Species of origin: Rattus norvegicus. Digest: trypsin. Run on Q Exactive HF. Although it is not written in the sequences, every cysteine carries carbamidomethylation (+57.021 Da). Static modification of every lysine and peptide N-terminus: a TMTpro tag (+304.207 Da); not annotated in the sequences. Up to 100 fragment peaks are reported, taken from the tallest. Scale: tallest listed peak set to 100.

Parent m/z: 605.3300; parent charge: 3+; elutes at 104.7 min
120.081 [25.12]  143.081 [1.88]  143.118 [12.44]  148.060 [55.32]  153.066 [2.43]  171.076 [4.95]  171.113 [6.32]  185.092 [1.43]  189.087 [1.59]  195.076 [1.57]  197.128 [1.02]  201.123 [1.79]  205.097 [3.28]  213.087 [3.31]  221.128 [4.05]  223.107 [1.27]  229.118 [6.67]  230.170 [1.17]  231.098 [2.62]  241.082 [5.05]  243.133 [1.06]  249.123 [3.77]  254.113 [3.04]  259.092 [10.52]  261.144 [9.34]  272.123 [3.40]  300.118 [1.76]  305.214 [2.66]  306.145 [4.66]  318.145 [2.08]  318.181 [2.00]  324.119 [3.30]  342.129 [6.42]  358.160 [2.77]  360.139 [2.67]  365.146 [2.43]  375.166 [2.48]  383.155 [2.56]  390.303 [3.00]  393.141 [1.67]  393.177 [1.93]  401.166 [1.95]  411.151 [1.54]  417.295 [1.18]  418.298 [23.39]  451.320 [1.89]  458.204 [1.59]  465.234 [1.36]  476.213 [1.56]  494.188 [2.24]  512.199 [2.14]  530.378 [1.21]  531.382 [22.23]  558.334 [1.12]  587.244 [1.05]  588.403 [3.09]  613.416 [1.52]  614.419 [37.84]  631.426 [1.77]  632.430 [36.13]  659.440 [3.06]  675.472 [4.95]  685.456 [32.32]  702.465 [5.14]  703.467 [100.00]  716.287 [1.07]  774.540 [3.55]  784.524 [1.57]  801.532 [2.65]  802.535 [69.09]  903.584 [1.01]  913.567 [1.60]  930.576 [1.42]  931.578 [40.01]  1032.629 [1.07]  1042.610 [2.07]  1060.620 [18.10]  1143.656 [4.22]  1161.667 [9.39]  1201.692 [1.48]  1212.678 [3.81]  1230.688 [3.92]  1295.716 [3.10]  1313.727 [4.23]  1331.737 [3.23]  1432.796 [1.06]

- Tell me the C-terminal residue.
  Glutamate, i.e. E.

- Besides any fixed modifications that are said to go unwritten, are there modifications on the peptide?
  No reportable modification.

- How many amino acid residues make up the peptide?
  The peptide is 14 residues long.

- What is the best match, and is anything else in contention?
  {"LLTAVEETSTFGLE": "99%"}

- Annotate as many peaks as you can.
  b4+	703.467
b5+	802.535
y1+	148.060
b6+	931.578
b3-H2O+	614.419
b3+	632.430
b4-H2O+	685.456
imm(F)	120.081
b1+	418.298
b2+	531.382
b7+	1060.620
AV-CO internal	143.118
EE internal	259.092
b8+	1161.667
y2+	261.144
VE internal	229.118
EET-H2O internal	342.129
AV internal	171.113
EE-H2O internal	241.082
TS-H2O internal	171.076
a4+	675.472
TFG internal	306.145
b8-H2O+	1143.656
TF-CO internal	221.128
b9-H2O+	1230.688
TF internal	249.123
a5+	774.540
ET-H2O internal	213.087
FG internal	205.097
b10-H2O+	1331.737
a1+	390.303
VEE internal	358.160
EET internal	360.139
cleaved tag	305.214
ET internal	231.098
b7-H2O+	1042.610
FGL internal	318.181
STFG internal	393.177
VE-CO internal	201.123
b6-H2O+	913.567
TS internal	189.087
b5-H2O+	784.524
y4+	465.234
a7+	1032.629
y2-H2O+	243.133
a6+	903.584

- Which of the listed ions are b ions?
  b1, b2, b3, b4, b5, b6, b7 and b8.

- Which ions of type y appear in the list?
  y1, y2 and y4.

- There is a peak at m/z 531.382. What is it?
  m/z 531.382 is identified as b2+, representing the first 2 residues (LL), charge 1+.